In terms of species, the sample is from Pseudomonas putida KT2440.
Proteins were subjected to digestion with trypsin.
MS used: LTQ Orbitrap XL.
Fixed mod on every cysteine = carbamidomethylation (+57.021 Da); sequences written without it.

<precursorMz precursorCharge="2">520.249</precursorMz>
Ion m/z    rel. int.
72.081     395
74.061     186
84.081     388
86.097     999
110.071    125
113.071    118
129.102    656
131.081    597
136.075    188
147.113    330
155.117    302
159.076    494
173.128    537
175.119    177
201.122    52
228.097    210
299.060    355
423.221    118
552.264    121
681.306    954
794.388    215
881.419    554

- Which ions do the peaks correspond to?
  {"y1": 147.11, "y3": 423.22, "y4": 552.26, "y5": 681.31, "y6": 794.39, "y7": 881.42, "b2": 159.08, "y1-18": 129.10, "b3-18": 228.10, "a2": 131.08, "int SI-28": 173.13, "int SI": 201.12, "imm K-17": 84.08, "imm L/I": 86.10}

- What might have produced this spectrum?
  ASSIEEFEK (0.99)

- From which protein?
  DUF2726 domain-containing protein (PP_1922, Q88LK9), residues 265 to 273.